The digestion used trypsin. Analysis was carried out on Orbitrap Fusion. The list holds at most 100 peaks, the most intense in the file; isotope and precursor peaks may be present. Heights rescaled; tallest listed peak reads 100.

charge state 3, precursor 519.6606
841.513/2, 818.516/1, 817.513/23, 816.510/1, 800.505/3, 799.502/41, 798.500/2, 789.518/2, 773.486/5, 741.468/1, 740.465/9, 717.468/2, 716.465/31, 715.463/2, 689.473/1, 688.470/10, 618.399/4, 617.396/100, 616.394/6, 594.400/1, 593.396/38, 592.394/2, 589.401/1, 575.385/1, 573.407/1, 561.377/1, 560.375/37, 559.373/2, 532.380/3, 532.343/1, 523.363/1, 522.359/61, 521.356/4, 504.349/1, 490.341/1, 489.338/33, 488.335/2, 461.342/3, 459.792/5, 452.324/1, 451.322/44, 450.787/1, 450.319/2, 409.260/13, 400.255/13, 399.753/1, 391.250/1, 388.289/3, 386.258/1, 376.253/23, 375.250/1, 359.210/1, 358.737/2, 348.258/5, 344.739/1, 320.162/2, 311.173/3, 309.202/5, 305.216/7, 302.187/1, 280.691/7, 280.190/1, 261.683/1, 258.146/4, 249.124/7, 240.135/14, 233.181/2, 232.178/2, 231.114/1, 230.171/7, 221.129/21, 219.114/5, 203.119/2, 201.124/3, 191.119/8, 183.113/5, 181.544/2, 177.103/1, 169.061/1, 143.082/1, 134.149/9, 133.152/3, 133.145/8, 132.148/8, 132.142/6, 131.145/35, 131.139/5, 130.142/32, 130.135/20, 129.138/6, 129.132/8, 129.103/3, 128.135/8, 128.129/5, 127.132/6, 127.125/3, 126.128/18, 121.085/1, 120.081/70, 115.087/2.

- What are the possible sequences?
  (tmtpro)-ALAGVTFAAK(tmtpro) [99%]

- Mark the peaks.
  451.322  y1 +K(tmtpro)
522.359  y2 +A
261.683  y2++
593.396  y3 +A
740.465  y4 +F
841.513  y5 +T
376.253  b1 +(tmtpro)-A
489.338  b2 +L
560.375  b3 +A
617.396  b4 +G
716.465  b5 +V
817.513  b6 +T
504.349  y2-H2O
575.385  y3-H2O
799.502  b6-H2O
348.258  a1
461.342  a2
532.380  a3
589.401  a4
688.470  a5
789.518  a6
115.087  int. AA-CO
143.082  int. AA
183.113  int. VT-H2O
191.119  int. FA-CO
201.124  int. VT
219.114  int. FA
221.129  int. TF-CO
231.114  int. TF-H2O
240.135  int. GVT-H2O
249.124  int. TF
258.146  int. GVT
320.162  int. TFA
120.081  F immonium
305.216  whole tag
126.128  reporter
127.125  reporter
127.132  reporter
128.129  reporter
128.135  reporter
129.132  reporter
129.138  reporter
130.135  reporter
130.142  reporter
131.139  reporter
131.145  reporter
132.142  reporter
132.148  reporter
133.145  reporter
133.152  reporter
134.149  reporter
121.085  F immonium isotope
452.324  y1 isotope
490.341  b2 isotope
523.363  y2 isotope
561.377  b3 isotope
594.400  y3 isotope
618.399  b4 isotope
689.473  a5 isotope
717.468  b5 isotope
741.468  y4 isotope
800.505  b6-H2O isotope
818.516  b6 isotope

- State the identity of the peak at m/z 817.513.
  The ion observed at m/z 817.513 is b6. It represents the first 6 residues (ALAGVT), charge 1+.